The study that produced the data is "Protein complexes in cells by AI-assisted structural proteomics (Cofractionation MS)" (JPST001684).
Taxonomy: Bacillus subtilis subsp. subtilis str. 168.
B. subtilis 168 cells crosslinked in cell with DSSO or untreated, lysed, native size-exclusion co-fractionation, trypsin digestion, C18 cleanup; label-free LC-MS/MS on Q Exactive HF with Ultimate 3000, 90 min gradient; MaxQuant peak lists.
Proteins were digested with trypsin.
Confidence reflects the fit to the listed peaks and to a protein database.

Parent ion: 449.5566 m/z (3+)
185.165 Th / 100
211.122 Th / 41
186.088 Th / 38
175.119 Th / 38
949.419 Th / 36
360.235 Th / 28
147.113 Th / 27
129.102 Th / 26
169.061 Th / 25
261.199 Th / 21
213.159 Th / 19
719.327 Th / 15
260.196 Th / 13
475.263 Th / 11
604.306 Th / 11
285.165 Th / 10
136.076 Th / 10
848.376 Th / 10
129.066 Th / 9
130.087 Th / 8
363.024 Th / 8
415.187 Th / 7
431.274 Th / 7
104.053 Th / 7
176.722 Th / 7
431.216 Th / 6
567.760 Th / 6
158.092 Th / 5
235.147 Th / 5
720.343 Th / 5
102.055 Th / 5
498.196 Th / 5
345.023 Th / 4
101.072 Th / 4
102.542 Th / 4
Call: LVGQTEDEN[+0.9840]GKR - 99%
Elemental formula: C54H91N17O23; Calculated mass: 1345.6474 Da; Mass error: +0.4 ppm; Share of listed intensity explained: 56%; Bond coverage: 8 of 11; From protein: Probable glycine dehydrogenase (decarboxylating) subunit 1 (gcvPA, P54376); Precursor neutral mass: 1345.648 Da; Residues the ladder does not order: L1-V2, G3-Q4, G10-K11
Peak annotations: imm Q = 101.07, imm E = 102.06, y1-NH3 = 158.09, y1 = 175.12, a2 = 185.17, internal GQ = 186.09, b2 = 213.16, y3 = 360.24, y4 = 475.26, y10++ = 567.76, y5 = 604.31, y6 = 719.33, y7 = 848.38, y8 = 949.42